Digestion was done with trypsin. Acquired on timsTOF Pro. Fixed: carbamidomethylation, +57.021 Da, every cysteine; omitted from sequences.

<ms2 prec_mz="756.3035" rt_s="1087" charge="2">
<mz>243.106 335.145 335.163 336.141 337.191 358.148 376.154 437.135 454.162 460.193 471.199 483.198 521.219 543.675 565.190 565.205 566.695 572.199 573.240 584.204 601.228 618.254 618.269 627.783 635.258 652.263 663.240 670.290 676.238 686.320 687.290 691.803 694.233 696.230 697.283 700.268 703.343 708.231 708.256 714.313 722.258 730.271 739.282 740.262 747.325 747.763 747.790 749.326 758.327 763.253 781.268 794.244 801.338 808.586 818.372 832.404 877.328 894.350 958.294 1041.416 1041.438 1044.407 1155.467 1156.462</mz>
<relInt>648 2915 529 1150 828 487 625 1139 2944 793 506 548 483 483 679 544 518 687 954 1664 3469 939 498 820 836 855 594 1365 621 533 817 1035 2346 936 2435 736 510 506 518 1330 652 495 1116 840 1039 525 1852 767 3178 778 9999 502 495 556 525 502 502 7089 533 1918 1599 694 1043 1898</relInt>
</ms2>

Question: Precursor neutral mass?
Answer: Applying (m/z − 1.00728) × 2 yields 1510.592 Da.

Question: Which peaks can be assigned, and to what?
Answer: {"335.145": "y(2)+ +CR", "565.205": "y(4)+ +N(deam)D", "694.233": "y(5)+ +E", "781.268": "y(6)+ +S", "894.350": "y(7)+ +L", "1041.438": "y(8)+ +F", "521.219": "y(8)++", "1155.467": "y(9)+ +N", "635.258": "y(10)++ +N", "243.106": "b(3)+ +GNA", "471.199": "b(5)+ +NN", "618.269": "b(6)+ +F", "818.372": "b(8)+ +LS", "676.238": "y(5)-H2O+", "763.253": "y(6)-H2O+", "877.328": "y(7)-NH3+", "454.162": "b(5)-NH3+", "601.228": "b(6)-NH3+", "714.313": "b(7)-NH3+", "801.338": "b(8)-NH3+", "747.790": "p-NH3++"}

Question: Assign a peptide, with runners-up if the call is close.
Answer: GNANNFLSEN(deam)DCR (fairly confident)

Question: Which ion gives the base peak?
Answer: The peak at m/z 781.268 is y(6)+: the last 6 residues (SENDCR), charge 1+.

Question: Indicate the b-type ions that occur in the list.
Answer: b3, b5, b6 and b8.

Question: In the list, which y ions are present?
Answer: y2, y4, y5, y6, y7, y8, y9 and y10.